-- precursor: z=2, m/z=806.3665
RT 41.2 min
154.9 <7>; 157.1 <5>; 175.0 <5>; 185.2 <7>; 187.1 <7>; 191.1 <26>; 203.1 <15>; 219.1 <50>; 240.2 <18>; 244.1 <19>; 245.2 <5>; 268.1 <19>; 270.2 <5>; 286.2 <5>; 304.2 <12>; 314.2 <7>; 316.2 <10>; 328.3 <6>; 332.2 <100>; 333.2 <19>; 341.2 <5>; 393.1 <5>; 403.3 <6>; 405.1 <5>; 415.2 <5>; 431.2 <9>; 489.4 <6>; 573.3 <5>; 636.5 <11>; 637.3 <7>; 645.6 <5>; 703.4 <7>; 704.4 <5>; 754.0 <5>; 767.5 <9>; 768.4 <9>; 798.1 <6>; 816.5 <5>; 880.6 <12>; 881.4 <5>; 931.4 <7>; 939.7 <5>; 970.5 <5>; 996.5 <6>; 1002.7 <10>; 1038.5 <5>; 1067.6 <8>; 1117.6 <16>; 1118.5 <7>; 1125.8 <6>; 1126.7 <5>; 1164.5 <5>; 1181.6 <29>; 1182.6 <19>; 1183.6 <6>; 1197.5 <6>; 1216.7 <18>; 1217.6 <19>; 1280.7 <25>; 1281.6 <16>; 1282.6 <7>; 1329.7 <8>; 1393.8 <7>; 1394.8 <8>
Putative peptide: M[Oxidation]AIVDADLMM[Oxidation]NMPK
Est. probability: 70%
Other candidates: M[Oxidation]AIVDADLMMNM[Oxidation]PK (15%); M[Oxidation]AIVDADLM[Oxidation]MNMPK (10%)
Protein match: Aldehyde-alcohol dehydrogenase (Ccel_3198, B8I0G2)
Residues: 635-648
Fragment ions for the first candidate:
154.9 <7> <?>; 157.1 <5> <?>; 175.0 <5> <?>; 185.2 <7> <?>; 187.1 <7> <?>; 191.1 <26> <a2+>; 203.1 <15> <?>; 219.1 <50> <b2+>; 240.2 <18> <?>; 244.1 <19> <y2+>; 245.2 <5> <?>; 268.1 <19> <?>; 270.2 <5> <?>; 286.2 <5> <?>; 304.2 <12> <a3+>; 314.2 <7> <b3-H2O+>; 316.2 <10> <?>; 328.3 <6> <?>; 332.2 <100> <b3+>; 333.2 <19> <?>; 341.2 <5> <?>; 393.1 <5> <?>; 403.3 <6> <a4+>; 405.1 <5> <?>; 415.2 <5> <?>; 431.2 <9> <b4+>; 489.4 <6> <?>; 573.3 <5> <?>; 636.5 <11> <y5+>; 637.3 <7> <?>; 645.6 <5> <?>; 703.4 <7> <?>; 704.4 <5> <?>; 754.0 <5> <?>; 767.5 <9> <y6+>; 768.4 <9> <?>; 798.1 <6> <?>; 816.5 <5> <?>; 880.6 <12> <y7+>; 881.4 <5> <y7+ 13C>; 931.4 <7> <?>; 939.7 <5> <?>; 970.5 <5> <?>; 996.5 <6> <?>; 1002.7 <10> <?>; 1038.5 <5> <?>; 1067.6 <8> <?>; 1117.6 <16> <?>; 1118.5 <7> <?>; 1125.8 <6> <?>; 1126.7 <5> <?>; 1164.5 <5> <y10-NH3+>; 1181.6 <29> <y10+>; 1182.6 <19> <y10+ 13C>; 1183.6 <6> <?>; 1197.5 <6> <?>; 1216.7 <18> <?>; 1217.6 <19> <?>; 1280.7 <25> <y11+>; 1281.6 <16> <y11+ 13C>; 1282.6 <7> <?>; 1329.7 <8> <?>; 1393.8 <7> <y12+>; 1394.8 <8> <?>

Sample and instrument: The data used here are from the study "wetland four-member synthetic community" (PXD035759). Cell pellets lysed in SDS/DTT buffer at 60 °C, TCA/acetone precipitation, filter-aided sample preparation with Trypsin/LysC digestion; 2D-LC-MS/MS, label-free, on an Orbitrap instrument. Sample conditions: organism: Ruminiclostridium cellulolyticum + Desulfovibrio vulgaris + Methanospirillum hungatei + Methanosaeta concilii; strain: H10 + Hildenborough + JF-1 + GP6; material: cells (quad-culture cell pellet); medium: modified VM medium with 10 g/L cellulose. Digestion enzyme: trypsin. MS/MS on LTQ Orbitrap Elite, fragmentation by HCD. Fragments were measured at unit resolution, so match them within 0.5 m/z.